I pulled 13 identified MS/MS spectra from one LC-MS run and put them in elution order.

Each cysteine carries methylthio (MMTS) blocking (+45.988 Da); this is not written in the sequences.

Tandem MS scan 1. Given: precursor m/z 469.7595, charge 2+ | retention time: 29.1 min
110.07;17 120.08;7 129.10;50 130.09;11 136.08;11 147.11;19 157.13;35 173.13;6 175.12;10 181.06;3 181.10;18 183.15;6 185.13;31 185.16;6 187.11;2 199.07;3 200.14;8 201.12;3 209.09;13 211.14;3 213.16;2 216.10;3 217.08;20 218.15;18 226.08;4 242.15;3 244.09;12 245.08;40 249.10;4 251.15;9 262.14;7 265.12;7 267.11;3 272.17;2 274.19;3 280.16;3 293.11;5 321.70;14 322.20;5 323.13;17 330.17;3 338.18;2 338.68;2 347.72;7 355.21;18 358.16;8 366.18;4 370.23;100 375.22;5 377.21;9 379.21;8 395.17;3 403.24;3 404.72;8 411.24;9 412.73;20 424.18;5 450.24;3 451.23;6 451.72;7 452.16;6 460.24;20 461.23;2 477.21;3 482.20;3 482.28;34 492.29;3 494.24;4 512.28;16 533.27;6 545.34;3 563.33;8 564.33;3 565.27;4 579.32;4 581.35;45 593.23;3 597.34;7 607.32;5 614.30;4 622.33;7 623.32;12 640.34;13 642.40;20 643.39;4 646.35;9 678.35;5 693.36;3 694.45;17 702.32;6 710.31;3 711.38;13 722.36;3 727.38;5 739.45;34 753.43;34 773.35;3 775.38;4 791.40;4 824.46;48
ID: DEIVAHVR
Match probability: 99%
Other contenders: n/a
Modified residues: none; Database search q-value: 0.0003; Protein's organism: Rattus norvegicus
Peaks accounted for:
H immonium	110.07
y1	175.12
a2	217.08
b2	245.08
y2	274.19
a3	330.17
y6++	347.72
b3	358.16
y7-H2O++	403.24
y3	411.24
y4	482.28
y5-NH3	564.33
y5	581.35
Further peaks fit a co-eluting peptide: IAIQHLDK, charge 2, m/z 469.28; its peaks: y1 147.11, b2 185.13, y2 262.14, y3 375.22, y4 512.28, b5 563.33, y5 640.34, y6 753.43, y7 824.46

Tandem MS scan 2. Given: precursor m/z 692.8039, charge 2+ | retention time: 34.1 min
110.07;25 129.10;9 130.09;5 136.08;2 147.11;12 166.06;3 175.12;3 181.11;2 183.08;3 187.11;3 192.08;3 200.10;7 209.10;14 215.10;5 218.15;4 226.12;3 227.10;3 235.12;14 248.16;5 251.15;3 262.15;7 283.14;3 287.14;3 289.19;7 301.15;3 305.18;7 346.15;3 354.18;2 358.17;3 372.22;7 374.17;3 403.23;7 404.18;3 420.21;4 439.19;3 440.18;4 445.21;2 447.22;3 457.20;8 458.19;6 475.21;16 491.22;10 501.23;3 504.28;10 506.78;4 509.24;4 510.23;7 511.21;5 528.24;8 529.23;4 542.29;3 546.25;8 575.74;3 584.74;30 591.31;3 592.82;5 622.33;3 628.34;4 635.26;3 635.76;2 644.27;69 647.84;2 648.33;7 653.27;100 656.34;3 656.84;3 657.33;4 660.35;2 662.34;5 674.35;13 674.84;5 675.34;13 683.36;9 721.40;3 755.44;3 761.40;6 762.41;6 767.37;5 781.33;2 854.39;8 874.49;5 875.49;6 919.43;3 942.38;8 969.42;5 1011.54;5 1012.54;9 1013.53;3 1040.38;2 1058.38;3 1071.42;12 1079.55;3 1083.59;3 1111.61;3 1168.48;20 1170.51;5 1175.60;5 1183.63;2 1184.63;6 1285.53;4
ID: VDSNDSLYGGDSR
Match probability: 90%
Other contenders: n/a
Modified residues: none; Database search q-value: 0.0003
Peaks accounted for:
Y immonium	136.08
y1	175.12
a2	187.11
b2	215.10
y2	262.15
y5	491.22
y7	767.37
y8	854.39
y9	969.42
y11	1170.51
y12	1285.53
Further peaks fit a co-eluting peptide: AQTAHIVLEDGTK, charge 2, m/z 691.87; its peaks: y1 147.11, b2 200.10, y2 248.16, b3 301.15, y3 305.18, y4 420.21, b5 509.24, b6 622.33, y6 662.34, b7 721.40, y7 761.40, y8 874.49, y9 1011.54, y11 1183.63

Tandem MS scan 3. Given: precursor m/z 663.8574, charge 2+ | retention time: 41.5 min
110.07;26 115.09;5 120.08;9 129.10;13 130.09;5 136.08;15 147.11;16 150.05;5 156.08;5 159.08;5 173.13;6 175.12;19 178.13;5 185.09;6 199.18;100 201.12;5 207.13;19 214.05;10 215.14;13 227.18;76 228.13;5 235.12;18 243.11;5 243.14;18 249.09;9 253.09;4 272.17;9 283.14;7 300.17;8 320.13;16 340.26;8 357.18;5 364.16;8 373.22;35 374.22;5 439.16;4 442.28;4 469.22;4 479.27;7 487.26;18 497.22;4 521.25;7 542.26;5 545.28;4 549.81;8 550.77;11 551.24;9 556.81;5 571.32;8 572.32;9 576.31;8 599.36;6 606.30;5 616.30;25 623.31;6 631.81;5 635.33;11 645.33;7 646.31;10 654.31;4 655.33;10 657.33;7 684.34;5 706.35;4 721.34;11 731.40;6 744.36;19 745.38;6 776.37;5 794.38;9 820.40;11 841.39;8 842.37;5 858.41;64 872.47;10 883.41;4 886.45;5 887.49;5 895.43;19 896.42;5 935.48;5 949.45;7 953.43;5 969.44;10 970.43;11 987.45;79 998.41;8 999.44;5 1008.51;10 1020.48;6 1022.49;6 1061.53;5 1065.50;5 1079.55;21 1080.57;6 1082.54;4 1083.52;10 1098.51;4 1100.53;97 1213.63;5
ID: LIIENQENPRT
Match probability: 99%
Other contenders: n/a
Modified residues: none; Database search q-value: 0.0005; Protein's organism: Rattus norvegicus
Peaks accounted for:
a2	199.18
int. IE-CO	215.14
b2	227.18
int. NQ	243.11
int. IE	243.14
b3	340.26
int. IEN	357.18
y3	373.22
y4	487.26
y9-NH3++	542.26
y9++	550.77
y5	616.30
y6	744.36
y7-NH3	841.39
y7	858.41
y8-H2O	969.44
y8-NH3	970.43
y8	987.45
y9-H2O	1082.54
y9-NH3	1083.52
y9	1100.53
y10	1213.63

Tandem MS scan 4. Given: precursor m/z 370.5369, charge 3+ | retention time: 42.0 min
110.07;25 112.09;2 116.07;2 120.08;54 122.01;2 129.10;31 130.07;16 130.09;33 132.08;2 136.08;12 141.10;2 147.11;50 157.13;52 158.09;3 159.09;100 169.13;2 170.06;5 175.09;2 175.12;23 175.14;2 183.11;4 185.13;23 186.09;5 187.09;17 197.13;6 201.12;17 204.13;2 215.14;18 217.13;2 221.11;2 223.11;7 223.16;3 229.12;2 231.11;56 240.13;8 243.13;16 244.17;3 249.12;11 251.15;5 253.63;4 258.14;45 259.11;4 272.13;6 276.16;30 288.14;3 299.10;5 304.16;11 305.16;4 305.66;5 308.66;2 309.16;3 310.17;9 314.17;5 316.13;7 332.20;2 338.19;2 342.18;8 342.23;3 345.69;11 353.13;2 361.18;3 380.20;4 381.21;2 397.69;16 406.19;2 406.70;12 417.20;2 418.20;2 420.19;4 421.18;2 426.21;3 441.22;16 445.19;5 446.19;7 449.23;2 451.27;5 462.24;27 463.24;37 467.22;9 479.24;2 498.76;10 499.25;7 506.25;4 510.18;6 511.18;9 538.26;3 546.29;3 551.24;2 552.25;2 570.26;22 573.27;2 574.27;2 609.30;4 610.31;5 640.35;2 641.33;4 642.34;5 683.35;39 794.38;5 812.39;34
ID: LALELEHER
Match probability: 99%
Other contenders: n/a
Modified residues: none; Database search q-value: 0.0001; Protein's organism: Rattus norvegicus
Peaks accounted for:
H immonium	110.07
R-NH3 immonium	112.09
a2	157.13
y1-NH3	158.09
y1	175.12
b2	185.13
y3++	221.11
y2	304.16
int. ALE	314.17
y5++	342.18
y6-H2O++	397.69
y6++	406.70
y3	441.22
y7++	463.24
y8++	498.76
y4-H2O	552.25
y4	570.26
y5	683.35
y6-H2O	794.38
y6	812.39

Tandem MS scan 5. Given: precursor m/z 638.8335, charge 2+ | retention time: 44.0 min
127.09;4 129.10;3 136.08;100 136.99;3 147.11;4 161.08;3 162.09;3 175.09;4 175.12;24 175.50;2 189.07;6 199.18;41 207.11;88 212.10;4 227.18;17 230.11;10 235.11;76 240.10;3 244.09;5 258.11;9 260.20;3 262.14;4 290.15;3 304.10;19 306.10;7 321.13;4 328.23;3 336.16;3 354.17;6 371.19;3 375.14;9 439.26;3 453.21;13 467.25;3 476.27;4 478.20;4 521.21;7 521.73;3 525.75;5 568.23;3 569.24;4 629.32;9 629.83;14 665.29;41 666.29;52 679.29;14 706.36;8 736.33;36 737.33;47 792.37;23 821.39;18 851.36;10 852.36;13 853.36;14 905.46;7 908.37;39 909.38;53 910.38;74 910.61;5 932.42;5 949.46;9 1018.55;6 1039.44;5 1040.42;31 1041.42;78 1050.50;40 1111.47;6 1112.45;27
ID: LITQDTESELK
Match probability: 90%
Other contenders: n/a
Modified residues: none; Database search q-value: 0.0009
Peaks accounted for:
y1-H2O	129.10
y1	147.11
a2	199.18
b2	227.18
y2	260.20
b3	328.23
b4-NH3	439.26
y4	476.27
y9++	525.75
p-H2O++	629.83
y6	706.36
y7	821.39
y8-NH3	932.42
y8	949.46
y9	1050.50
Further peaks fit a co-eluting peptide: YAMGDAPDYDR, charge 2, m/z 637.26; its peaks: y1 175.12, b2 235.11, y2 290.15, y3 453.21, y4 568.23, y5 665.29, y6 736.33, y8 908.37

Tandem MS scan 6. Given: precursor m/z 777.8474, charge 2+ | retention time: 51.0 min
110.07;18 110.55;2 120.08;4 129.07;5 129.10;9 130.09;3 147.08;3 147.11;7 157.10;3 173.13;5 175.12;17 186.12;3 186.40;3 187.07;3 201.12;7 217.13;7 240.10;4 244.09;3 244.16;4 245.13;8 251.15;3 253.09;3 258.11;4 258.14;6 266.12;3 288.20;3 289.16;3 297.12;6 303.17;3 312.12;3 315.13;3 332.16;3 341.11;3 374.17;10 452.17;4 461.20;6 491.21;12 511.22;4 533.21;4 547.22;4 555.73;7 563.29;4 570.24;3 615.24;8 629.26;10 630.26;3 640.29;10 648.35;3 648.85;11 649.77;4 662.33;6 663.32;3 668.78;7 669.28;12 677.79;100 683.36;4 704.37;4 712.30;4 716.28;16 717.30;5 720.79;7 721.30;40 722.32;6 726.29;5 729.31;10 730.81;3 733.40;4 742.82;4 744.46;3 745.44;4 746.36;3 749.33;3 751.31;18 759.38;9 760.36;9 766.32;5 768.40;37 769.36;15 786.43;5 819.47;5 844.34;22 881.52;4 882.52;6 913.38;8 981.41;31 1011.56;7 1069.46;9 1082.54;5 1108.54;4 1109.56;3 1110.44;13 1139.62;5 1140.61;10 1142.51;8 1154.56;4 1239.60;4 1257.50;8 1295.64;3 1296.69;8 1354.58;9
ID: ISPFEHQTYCQR
Match probability: 99%
Other contenders: n/a
Modified residues: only the fixed ones; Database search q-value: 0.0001
Peaks accounted for:
H immonium	110.07
F immonium	120.08
a2	173.13
y1	175.12
b2	201.12
int. PF-CO	217.13
int. PF	245.13
y2	303.17
int. SPF	332.16
int. PFE	374.17
y3	452.17
int. SPFE	461.20
y7++	491.21
y8++	555.73
y4	615.24
y9++	629.26
y10-H2O++	668.78
y10-NH3++	669.28
y10++	677.79
y11-H2O++	712.30
y5	716.28
y11++	721.30
y6	844.34
y7	981.41
y8	1110.44
y9	1257.50
y10	1354.58

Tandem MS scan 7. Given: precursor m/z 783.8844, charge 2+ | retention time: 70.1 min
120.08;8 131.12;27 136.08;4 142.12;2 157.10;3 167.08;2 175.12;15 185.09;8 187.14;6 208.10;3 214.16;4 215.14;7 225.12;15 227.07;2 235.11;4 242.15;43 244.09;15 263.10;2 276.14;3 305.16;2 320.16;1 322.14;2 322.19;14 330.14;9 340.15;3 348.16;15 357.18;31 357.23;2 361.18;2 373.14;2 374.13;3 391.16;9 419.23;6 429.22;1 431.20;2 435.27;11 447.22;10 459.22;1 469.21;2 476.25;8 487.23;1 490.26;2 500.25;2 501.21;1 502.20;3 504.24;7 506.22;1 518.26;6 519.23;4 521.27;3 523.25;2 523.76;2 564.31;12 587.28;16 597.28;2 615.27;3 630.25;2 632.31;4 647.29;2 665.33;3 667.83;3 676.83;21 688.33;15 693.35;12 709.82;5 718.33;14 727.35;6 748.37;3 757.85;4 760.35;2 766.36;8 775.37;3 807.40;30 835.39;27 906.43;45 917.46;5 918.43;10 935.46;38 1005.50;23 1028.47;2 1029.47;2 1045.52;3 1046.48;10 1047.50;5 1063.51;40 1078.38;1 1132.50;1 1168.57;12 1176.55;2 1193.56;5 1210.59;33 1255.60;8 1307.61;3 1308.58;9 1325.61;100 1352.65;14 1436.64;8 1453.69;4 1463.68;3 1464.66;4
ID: IQDFQQNEELFR
Match probability: 99%
Other contenders: n/a
Modified residues: none; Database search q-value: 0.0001; Protein's organism: Rattus norvegicus
Peaks accounted for:
F immonium	120.08
y1	175.12
a2	214.16
b2-NH3	225.12
int. DF-CO	235.11
b2	242.15
int. QD	244.09
int. DF	263.10
int. FQ	276.14
y2-NH3	305.16
y2	322.19
b3-NH3	340.15
b3	357.18
int. QDF	391.16
y3	435.27
y7-H2O++	459.22
a4	476.25
b4	504.24
y8-H2O++	523.25
y8-H2O++ isotope	523.76
y4	564.31
y9-NH3++	597.28
b5	632.31
y5	693.35
y11-H2O++	718.33
b6	760.35
p-NH3++	775.37
y6	807.40
y7-H2O	917.46
y7-NH3	918.43
y7	935.46
y8-NH3	1046.48
y8	1063.51
b9	1132.50
y9-NH3	1193.56
y9	1210.59
y10-H2O	1307.61
y10-NH3	1308.58
y10	1325.61
y11-NH3	1436.64

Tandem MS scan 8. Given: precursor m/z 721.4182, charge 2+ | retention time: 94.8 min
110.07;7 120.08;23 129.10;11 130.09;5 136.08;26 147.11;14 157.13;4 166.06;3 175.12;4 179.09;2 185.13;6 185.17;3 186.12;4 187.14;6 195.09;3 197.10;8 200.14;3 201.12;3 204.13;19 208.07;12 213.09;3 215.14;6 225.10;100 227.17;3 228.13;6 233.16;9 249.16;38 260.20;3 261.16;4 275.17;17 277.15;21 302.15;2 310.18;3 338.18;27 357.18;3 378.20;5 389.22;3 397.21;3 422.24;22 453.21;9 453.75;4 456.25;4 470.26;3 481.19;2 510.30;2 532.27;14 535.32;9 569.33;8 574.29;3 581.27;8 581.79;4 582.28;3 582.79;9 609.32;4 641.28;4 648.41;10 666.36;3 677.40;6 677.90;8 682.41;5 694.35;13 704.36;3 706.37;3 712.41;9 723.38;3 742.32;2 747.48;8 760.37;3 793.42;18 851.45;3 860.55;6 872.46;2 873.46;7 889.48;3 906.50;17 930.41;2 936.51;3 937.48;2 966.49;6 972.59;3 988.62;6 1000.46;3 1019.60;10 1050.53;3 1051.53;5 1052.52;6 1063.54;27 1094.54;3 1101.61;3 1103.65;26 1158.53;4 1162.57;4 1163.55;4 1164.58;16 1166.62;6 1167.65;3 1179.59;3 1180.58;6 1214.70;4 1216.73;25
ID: SHIDQLVLIFAGK at M+1
Match probability: 90%
Other contenders: n/a
Modified residues: none
Peaks accounted for:
H immonium	110.07
F immonium	120.08
y1-H2O	129.10
y1-NH3	130.09
y1	147.11
y2-H2O	186.12
a2	197.10
y2	204.13
b2	225.10
int. LI	227.17
int. IF-CO	233.16
int. IF	261.16
y3	275.17
b3	338.18
int. IDQ	357.18
int. IFAG	389.22
b7++	397.21
y4	422.24
b4	453.21
b8++	453.75
int. DQLV	456.25
int. IDQL	470.26
b9++	510.30
y5	535.32
b5	581.27
y6	648.41
a6	666.36
y12++	677.40
y12++ isotope	677.90
b6	694.35
p-NH3++	712.41
y7	747.48
b7	793.42
y8	860.55
b8-NH3	889.48
b8	906.50
y9	988.62
b9	1019.60
y10	1103.65
y11	1216.73

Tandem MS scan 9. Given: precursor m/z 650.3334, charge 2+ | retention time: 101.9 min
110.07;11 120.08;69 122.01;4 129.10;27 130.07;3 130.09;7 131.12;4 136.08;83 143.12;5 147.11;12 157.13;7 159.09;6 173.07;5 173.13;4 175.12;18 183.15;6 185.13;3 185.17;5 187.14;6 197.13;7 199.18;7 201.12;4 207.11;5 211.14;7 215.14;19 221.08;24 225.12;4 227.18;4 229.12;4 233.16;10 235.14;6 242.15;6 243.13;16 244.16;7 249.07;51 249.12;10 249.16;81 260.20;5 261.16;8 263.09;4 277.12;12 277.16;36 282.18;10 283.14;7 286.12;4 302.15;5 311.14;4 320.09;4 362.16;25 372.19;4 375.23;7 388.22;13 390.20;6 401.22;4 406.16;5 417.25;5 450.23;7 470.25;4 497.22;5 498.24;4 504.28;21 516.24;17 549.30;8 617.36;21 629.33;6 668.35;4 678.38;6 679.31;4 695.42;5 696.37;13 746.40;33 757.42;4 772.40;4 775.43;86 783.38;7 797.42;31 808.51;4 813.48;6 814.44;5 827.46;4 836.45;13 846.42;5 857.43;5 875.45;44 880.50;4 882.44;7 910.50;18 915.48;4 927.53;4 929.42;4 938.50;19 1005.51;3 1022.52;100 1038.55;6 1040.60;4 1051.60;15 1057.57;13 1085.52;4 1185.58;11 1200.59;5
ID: VCLYPGFVDLK
Match probability: 90%
Other contenders: n/a
Modified residues: only the fixed ones; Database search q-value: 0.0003; Protein's organism: Rattus norvegicus
Peaks accounted for:
F immonium	120.08
y1-H2O	129.10
y1-NH3	130.09
Y immonium	136.08
y1	147.11
a2	221.08
b2	249.07
y2	260.20
int. PGF	302.15
b3	362.16
y3	375.23
y7++	388.22
int. PGFV	401.22
int. PGFVD	516.24
int. PGFVDL	629.33
y6	678.38
y7-H2O	757.42
y7	775.43
y8	938.50
y9	1051.60
y10	1200.59
Further peaks fit a co-eluting peptide: LYFEELSLER, charge 2, m/z 649.84; its peaks: y1 175.12, b2 277.16, y3 417.25, y4 504.28, y5 617.36, y6 746.40, y7 875.45, y8 1022.52, y9 1185.58

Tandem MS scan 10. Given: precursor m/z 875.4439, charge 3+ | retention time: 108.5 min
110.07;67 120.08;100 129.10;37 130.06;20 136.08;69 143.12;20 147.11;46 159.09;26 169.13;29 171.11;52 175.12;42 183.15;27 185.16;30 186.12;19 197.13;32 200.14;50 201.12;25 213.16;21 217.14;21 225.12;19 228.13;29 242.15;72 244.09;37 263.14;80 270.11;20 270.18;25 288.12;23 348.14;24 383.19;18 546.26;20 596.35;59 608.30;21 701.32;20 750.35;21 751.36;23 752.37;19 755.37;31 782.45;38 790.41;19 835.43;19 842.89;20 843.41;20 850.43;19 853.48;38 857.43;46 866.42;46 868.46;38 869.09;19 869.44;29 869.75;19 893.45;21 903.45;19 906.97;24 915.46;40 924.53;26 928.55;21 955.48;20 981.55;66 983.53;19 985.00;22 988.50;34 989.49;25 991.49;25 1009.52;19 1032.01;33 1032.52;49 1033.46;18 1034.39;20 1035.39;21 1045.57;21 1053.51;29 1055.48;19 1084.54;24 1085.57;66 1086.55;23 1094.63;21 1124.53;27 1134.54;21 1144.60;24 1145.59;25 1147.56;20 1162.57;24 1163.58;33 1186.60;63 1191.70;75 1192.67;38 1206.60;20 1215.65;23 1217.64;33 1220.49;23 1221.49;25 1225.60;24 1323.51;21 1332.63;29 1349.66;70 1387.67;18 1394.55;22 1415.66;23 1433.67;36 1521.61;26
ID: EIHDLFLSFDDTPLGAASLAQVHK
Match probability: 90%
Other contenders: n/a
Modified residues: none; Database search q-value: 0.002; Protein's organism: Rattus norvegicus
Peaks accounted for:
H immonium	110.07
F immonium	120.08
y1-H2O	129.10
y1	147.11
b2-H2O	225.12
int. LGA	242.15
y12++	596.35
b5	608.30
b6	755.37
y7	782.45
y16++	835.43
b7-H2O	850.43
y8	853.48
b7	868.46
p-H2O+++	869.44
y9	924.53
b8	955.48
y10	981.55
b9-H2O	1084.54
y11	1094.63
b22-NH3++	1162.57
y12	1191.70
b11	1332.63
b12-H2O	1415.66
b12	1433.67

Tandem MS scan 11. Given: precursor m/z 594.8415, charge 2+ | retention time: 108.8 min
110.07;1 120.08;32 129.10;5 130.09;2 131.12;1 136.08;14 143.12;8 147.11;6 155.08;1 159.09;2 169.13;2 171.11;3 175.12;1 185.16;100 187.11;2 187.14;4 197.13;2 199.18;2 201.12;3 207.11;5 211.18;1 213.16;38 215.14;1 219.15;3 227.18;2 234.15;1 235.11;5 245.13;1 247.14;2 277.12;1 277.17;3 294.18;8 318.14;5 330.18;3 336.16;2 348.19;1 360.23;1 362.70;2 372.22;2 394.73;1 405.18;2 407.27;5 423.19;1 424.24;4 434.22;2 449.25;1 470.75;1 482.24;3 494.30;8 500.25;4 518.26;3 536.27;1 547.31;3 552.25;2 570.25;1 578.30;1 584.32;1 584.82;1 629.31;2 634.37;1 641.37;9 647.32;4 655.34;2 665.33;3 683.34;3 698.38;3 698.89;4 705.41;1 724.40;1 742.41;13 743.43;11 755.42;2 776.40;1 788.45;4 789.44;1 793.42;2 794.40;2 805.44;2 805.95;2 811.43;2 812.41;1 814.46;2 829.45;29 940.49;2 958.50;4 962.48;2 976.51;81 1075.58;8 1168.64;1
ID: LVFSTFSLFK
Match probability: 99%
Other contenders: n/a
Modified residues: none; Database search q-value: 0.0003; Protein's organism: Rattus norvegicus
Peaks accounted for:
F immonium	120.08
y1-H2O	129.10
y1-NH3	130.09
y1	147.11
a2	185.16
int. SL	201.12
int. FS-CO	207.11
b2	213.16
int. VF-CO	219.15
int. FS	235.11
int. VF	247.14
y2	294.18
int. FST-H2O	318.14
int. FST	336.16
int. FSL	348.19
b3	360.23
y6-H2O++	362.70
y3	407.27
int. STFS	423.19
y4	494.30
y5	641.37
y6-H2O	724.40
y6	742.41
y7-H2O	811.43
y7-NH3	812.41
y7	829.45
y8-H2O	958.50
y8	976.51
y9	1075.58

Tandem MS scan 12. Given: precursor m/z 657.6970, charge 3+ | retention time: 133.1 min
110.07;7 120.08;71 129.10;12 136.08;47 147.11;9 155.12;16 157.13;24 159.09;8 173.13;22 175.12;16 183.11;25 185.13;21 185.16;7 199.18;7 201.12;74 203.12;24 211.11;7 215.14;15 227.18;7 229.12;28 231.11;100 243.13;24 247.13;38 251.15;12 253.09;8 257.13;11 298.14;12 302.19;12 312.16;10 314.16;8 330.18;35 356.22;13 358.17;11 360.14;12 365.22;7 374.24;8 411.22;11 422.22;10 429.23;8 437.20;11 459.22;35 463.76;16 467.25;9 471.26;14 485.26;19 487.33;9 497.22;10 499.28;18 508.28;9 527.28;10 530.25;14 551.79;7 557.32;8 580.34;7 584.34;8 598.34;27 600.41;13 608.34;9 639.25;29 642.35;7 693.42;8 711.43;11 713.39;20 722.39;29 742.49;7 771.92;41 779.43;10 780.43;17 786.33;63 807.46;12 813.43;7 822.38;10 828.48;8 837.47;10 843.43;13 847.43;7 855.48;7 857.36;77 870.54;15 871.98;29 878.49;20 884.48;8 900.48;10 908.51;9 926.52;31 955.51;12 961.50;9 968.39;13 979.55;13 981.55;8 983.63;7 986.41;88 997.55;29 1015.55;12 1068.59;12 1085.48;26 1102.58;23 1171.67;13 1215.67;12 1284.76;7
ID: EVSLVEVLSHASVWLFR
Match probability: 99%
Other contenders: n/a
Modified residues: none; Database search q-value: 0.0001; Protein's organism: Rattus norvegicus
Peaks accounted for:
H immonium	110.07
F immonium	120.08
W immonium	159.09
y1	175.12
a2	201.12
b2-H2O	211.11
b2	229.12
b3-H2O	298.14
b4-H2O	411.22
b4	429.23
y8-H2O++	499.28
y8++	508.28
y9++	551.79
y10++	608.34
y12-H2O++	713.39
y12++	722.39
y13++	771.92
y6	807.46
y14++	828.48
y15++	871.98
y7	878.49
y8-H2O	997.55
y8	1015.55
y9	1102.58
y10	1215.67

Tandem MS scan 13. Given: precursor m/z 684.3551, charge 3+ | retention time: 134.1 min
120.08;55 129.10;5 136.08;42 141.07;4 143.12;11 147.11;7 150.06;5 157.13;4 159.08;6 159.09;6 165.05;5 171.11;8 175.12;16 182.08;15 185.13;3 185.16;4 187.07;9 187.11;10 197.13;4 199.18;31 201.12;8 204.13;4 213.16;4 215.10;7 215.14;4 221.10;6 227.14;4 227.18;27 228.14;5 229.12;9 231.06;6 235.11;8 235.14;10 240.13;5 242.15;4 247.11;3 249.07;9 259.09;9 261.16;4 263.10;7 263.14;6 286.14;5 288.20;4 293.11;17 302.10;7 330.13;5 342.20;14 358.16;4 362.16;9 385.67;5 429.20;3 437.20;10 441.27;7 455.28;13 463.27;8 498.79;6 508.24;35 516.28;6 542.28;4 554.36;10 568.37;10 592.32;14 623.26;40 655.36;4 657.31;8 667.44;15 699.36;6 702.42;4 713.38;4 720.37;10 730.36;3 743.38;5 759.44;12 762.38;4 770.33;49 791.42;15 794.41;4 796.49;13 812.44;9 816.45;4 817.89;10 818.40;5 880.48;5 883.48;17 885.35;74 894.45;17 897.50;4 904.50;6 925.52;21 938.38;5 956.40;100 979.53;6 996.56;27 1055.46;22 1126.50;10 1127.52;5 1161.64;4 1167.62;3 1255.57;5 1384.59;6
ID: ILLDLVEEAVADFDACIR
Match probability: 90%
Other contenders: n/a
Modified residues: only the fixed ones; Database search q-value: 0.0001; Protein's organism: Rattus norvegicus
Peaks accounted for:
F immonium	120.08
int. AV-CO	143.12
int. AD-CO	159.08
int. AV	171.11
y1	175.12
int. LV-CO	185.16
int. AD	187.07
a2	199.18
int. LD-CO	201.12
int. LV	213.16
b2	227.18
int. LD	229.12
int. DF-CO	235.11
int. AVA	242.15
int. EE	259.09
int. DF	263.10
int. VAD	286.14
y2	288.20
int. EEA	330.13
int. LLD	342.20
int. VEE	358.16
y6++	385.67
int. VEEA	429.20
y3	437.20
int. LDLV	441.27
b4	455.28
y4	508.24
b5	568.37
y5	623.26
b6	667.44
y6	770.33
b7	796.49
y7	885.35
b8	925.52
y8-H2O	938.38
y8	956.40
b9	996.56
y9	1055.46
y10	1126.50
y12	1384.59

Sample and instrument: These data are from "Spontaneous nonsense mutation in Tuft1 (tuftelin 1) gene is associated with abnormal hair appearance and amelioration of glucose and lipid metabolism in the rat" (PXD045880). Sample species: Rattus norvegicus. The study asks how a spontaneous nonsense mutation in the Tuft1 gene, found in the BXH6 recombinant inbred rat strain, affects glucose and lipid metabolism. Liver proteomes of four wild-type and four Tuft1 mutant BXH6 rats were compared by label-free DDA proteomics. Conditions of this sample: strain: BXH6 recombinant inbred; material: liver; genotype: Tuft1 nonsense mutant. The proteins had been digested by trypsin. Data were collected with HCD fragmentation on Orbitrap Exploris 480.